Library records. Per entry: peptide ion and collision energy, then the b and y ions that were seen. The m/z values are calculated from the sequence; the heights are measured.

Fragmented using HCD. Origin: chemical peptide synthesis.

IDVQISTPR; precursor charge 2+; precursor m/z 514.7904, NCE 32
573.336 (100) [y5]
701.394 (82) [y6]
460.251 (73) [y4]
915.489 (54) [y8]
229.118 (47) [b2]
800.462 (43) [y7]
272.172 (14) [y2]
328.187 (12) [b3]
373.219 (10) [y3]
456.245 (10) [b4]
175.119 (3) [y1]
351.201 (2) [y6(2+)]
400.735 (2) [y7(2+)]
569.329 (2) [b5]

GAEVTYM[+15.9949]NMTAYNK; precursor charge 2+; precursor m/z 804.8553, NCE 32
258.108 (100) [b3]
129.066 (71) [b2]
261.156 (43) [y2]
1252.534 (43) [y10]
596.304 (36) [y5]
495.256 (33) [y4]
1151.486 (33) [y9]
424.219 (32) [y3]
841.387 (32) [y7]
988.423 (27) [y8]
147.113 (19) [y1]
357.177 (16) [b4]
727.344 (16) [y6]
458.225 (11) [b5]
1351.602 (8) [y11]
676.305 (3) [y11(2+)]

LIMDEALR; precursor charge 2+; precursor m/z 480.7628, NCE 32
734.350 (100) [y6]
603.310 (23) [y5]
488.283 (21) [y4]
227.175 (18) [b2]
847.434 (11) [y7]
175.119 (9) [y1]
359.240 (7) [y3]
288.203 (2) [y2]
367.679 (1) [y6(2+)]

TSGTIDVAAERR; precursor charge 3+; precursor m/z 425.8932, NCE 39
351.206 (100) [y6(2+)]
175.119 (60) [y1]
408.720 (31) [y7(2+)]
544.296 (27) [y10(2+)]
465.262 (20) [y8(2+)]
331.220 (18) [y2]
189.087 (17) [b2]
246.108 (15) [b3]
587.812 (15) [y11(2+)]
602.337 (14) [y5]
166.114 (13) [y2(2+)]
301.672 (13) [y5(2+)]
515.786 (13) [y9(2+)]
531.300 (8) [y4]
816.432 (8) [y7]
701.405 (6) [y6]
266.154 (4) [y4(2+)]
460.263 (3) [y3]
929.516 (1) [y8]

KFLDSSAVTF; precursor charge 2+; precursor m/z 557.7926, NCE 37
166.086 (100) [y1]
267.134 (74) [y2]
749.383 (52) [b7]
848.451 (22) [b8]
504.282 (11) [b4]
389.255 (9) [b3]
678.346 (9) [b6]
591.314 (6) [b5]
276.171 (3) [b2]
949.499 (3) [b9]
475.253 (1) [b9(2+)]

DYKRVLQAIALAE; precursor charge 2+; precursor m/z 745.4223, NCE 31
579.835 (100) [b10(2+)]
219.098 (43) [y2]
544.317 (43) [b9(2+)]
487.775 (34) [b8(2+)]
1158.663 (34) [b10]
636.377 (27) [b11(2+)]
1087.626 (27) [b9]
974.542 (19) [b8]
148.060 (14) [y1]
1271.747 (14) [b11]
903.505 (13) [b7]
332.182 (11) [y3]
671.896 (11) [b12(2+)]
775.446 (10) [b6]
403.219 (8) [y4]
452.256 (5) [b7(2+)]
279.098 (4) [b2]
563.294 (4) [b4]
662.362 (4) [b5]
516.303 (3) [y5]
1083.652 (2) [y10]
687.909 (1) [y12(2+)]
1342.784 (1) [b12]

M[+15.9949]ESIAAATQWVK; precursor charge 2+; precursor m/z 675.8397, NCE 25
874.478 (100) [y8]
277.085 (90) [b2]
803.441 (60) [y7]
1074.594 (46) [y10]
364.117 (40) [b3]
732.404 (36) [y6]
987.562 (28) [y9]
661.367 (24) [y5]
548.238 (18) [b5]
477.201 (15) [b4]
432.261 (13) [y3]
147.113 (12) [y1]
246.181 (8) [y2]
560.319 (8) [y4]
619.276 (6) [b6]
1203.637 (5) [y11]
690.313 (4) [b7]
919.419 (2) [b9]
1105.498 (2) [b10]
791.360 (1) [b8]

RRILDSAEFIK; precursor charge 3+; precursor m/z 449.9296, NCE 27
544.796 (100) [b9(2+)]
471.262 (62) [b8(2+)]
601.338 (45) [b10(2+)]
147.113 (23) [y1]
327.706 (21) [b5(2+)]
694.377 (8) [y6]
260.197 (5) [y2]
406.741 (4) [b7(2+)]
407.265 (4) [y3]
1088.585 (4) [b9]
536.308 (2) [y4]
809.404 (2) [y7]
941.516 (2) [b8]
607.345 (1) [y5]

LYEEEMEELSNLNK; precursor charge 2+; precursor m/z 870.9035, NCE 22
575.315 (100) [y5]
1464.652 (92) [y12]
946.484 (88) [y8]
1077.525 (85) [y9]
277.155 (77) [b2]
1335.610 (73) [y11]
1206.567 (65) [y10]
688.399 (58) [y6]
817.441 (58) [y7]
488.283 (54) [y4]
261.156 (42) [y2]
664.282 (42) [b5]
1053.408 (42) [b8]
1166.492 (38) [b9]
406.197 (35) [b3]
732.830 (35) [y12(2+)]
814.361 (35) [y13(2+)]
924.366 (35) [b7]
535.240 (31) [b4]
795.323 (31) [b6]
374.240 (27) [y3]
1253.524 (23) [b10]
1480.651 (23) [b12]
147.113 (15) [y1]
1367.567 (8) [b11]
1594.694 (8) [b13]

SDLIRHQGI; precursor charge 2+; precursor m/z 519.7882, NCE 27
418.759 (100) [y7(2+)]
425.730 (93) [b7(2+)]
454.241 (83) [y4]
722.394 (83) [b6]
723.426 (68) [y6]
610.342 (62) [y5]
316.150 (35) [b3]
585.336 (28) [b5]
836.510 (22) [y7]
317.182 (18) [y3]
362.217 (18) [y6(2+)]
476.272 (17) [y8(2+)]
203.066 (16) [b2]
132.102 (9) [y1]
850.453 (8) [b7]
189.123 (7) [y2]
361.701 (7) [b6(2+)]
429.234 (5) [b4]
951.537 (5) [y8]
907.474 (3) [b8]

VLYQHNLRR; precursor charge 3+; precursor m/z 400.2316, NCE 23
493.768 (100) [y7(2+)]
550.310 (41) [y8(2+)]
213.160 (7) [b2]
412.236 (6) [y6(2+)]
348.207 (3) [y5(2+)]
175.119 (2) [y1]

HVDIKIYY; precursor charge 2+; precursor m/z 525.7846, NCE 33
182.081 (100) [y1]
345.145 (49) [y2]
237.135 (44) [b2]
465.246 (34) [b4]
593.341 (33) [b5]
352.162 (25) [b3]
435.248 (21) [b7(2+)]
706.425 (19) [b6]
869.488 (18) [b7]
353.716 (16) [b6(2+)]
814.435 (8) [y6]
586.324 (5) [y4]
699.408 (4) [y5]
913.503 (4) [y7]
297.174 (2) [b5(2+)]

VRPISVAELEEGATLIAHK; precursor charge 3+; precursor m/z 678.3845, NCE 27
852.494 (100) [b8]
810.483 (75) [y8]
939.526 (55) [y9]
426.751 (45) [b8(2+)]
1068.568 (38) [y10]
965.578 (32) [b9]
547.814 (30) [b10(2+)]
483.293 (27) [b9(2+)]
682.425 (27) [y6]
723.451 (27) [b7]
652.414 (25) [b6]
355.209 (22) [y3]
1094.620 (22) [b10]
753.462 (20) [y7]
468.293 (18) [y4]
284.172 (15) [y2]
362.229 (15) [b7(2+)]
470.267 (15) [y9(2+)]
581.377 (15) [y5]
640.846 (15) [b12(2+)]
591.330 (12) [y11(2+)]
612.335 (12) [b11(2+)]
256.177 (10) [b2]
405.745 (10) [y8(2+)]
534.788 (10) [y10(2+)]
147.113 (8) [y1]
553.346 (8) [b5]
676.364 (8) [b13(2+)]
726.888 (8) [b14(2+)]
944.020 (8) [b18(2+)]
1181.652 (8) [y11]
341.716 (5) [y6(2+)]
466.314 (5) [b4]
889.488 (5) [y17(2+)]
1223.663 (5) [b11]
326.711 (2) [b6(2+)]
377.235 (2) [y7(2+)]
655.851 (2) [y12(2+)]
691.370 (2) [y13(2+)]
783.430 (2) [b15(2+)]